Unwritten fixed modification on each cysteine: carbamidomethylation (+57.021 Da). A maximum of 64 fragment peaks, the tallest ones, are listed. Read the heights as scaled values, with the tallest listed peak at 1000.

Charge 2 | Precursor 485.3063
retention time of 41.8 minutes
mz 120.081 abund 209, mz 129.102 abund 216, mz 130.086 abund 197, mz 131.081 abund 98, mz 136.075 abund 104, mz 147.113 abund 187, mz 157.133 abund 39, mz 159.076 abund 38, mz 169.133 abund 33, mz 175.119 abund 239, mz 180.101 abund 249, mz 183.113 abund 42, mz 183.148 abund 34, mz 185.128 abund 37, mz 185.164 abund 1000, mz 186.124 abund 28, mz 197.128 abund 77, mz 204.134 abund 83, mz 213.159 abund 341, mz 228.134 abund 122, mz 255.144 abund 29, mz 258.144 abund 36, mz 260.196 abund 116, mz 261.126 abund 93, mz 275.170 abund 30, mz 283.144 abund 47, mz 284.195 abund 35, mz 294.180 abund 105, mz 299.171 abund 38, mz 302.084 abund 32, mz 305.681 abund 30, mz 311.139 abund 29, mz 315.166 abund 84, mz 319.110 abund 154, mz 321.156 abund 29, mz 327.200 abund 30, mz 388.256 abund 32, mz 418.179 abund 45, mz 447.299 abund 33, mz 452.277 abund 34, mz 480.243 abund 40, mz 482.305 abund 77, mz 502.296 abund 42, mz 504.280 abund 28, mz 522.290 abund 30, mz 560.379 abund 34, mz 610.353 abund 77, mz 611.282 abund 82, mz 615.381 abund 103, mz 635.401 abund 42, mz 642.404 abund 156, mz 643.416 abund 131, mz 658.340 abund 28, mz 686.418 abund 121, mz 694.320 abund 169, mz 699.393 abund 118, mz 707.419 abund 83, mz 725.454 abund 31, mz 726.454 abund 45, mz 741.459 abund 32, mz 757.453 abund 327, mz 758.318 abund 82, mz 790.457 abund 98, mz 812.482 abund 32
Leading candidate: VLAAINLQK, confident
Mods: none | Molecular formula: C44H80N12O12 | Calculated monoisotopic mass: 968.6019 Da | Error: -3.9 ppm | Explained intensity: 42%
Annotated peaks: 129.102 [y1-H2O], 130.086 [y1-NH3], 147.113 [y1], 185.164 [a2], 213.159 [b2], 258.144 [y2-NH3], 275.170 [y2], 284.195 [b3], 299.171 [int AIN], 388.256 [y3], 502.296 [y4], 615.381 [y5], 686.418 [y6], 757.453 [y7]

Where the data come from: Sampled organism(s): Homo sapiens. Fragmentation type: HCD.